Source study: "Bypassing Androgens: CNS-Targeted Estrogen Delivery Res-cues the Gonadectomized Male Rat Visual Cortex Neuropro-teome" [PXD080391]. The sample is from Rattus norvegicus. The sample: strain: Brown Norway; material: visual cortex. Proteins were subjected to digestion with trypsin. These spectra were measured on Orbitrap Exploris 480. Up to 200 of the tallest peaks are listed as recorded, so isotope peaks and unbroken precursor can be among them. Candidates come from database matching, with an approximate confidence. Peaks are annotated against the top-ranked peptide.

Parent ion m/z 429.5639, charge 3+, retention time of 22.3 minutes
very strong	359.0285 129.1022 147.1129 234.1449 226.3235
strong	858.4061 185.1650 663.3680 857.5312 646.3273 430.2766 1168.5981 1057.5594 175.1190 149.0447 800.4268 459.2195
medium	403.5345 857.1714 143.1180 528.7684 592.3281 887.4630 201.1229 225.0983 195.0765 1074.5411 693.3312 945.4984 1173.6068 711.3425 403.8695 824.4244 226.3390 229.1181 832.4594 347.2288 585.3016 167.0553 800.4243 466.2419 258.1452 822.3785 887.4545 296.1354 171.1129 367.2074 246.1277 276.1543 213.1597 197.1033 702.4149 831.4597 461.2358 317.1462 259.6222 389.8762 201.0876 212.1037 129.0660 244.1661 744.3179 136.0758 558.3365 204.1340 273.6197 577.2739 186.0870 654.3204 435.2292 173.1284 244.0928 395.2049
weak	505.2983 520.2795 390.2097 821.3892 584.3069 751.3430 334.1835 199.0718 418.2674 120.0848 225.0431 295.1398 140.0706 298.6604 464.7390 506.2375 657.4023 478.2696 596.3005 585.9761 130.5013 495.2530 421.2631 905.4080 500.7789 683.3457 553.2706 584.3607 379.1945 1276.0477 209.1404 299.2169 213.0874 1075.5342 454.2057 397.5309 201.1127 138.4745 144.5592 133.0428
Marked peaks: y1 at 147.1129 | y2 at 234.1449 | y3 at 347.2288 | y4 at 418.2674 | y5 at 505.2983 | y6 at 592.3281 | y7 at 663.3680 | y8 at 800.4268 | y9 at 887.4545 | y10²⁺ at 500.7789 | y10³⁺ at 334.1835 | y11 at 1057.5594 | y1-H2O at 129.1022 | y4-NH3²⁺ at 201.1229 | y9-H2O²⁺ at 435.2292 | y11-H2O²⁺ at 520.2795 | y12-NH3 at 1168.5981 | y12-H2O²⁺ at 584.3069 | b2-H2O at 212.1037 | b2-NH3 at 213.0874 | GLS internal at 258.1452 | SHA internal at 296.1354 | ASSA internal at 317.1462 | GLSH internal at 395.2049
Top candidate: TQGLSHASSAISK
Confidence: probable, 90%
Elemental formula: C53H91N17O20
Monoisotopic mass: 1285.6626 Da
Mass error: +5.6 ppm
Share of listed intensity explained: 32%
Source protein: Homer protein homolog 1 (Homer1, Q9Z214)
Residues: 181-193
Observed mass: 1285.670 Da
Order not fixed by the main ion series: T1-Q2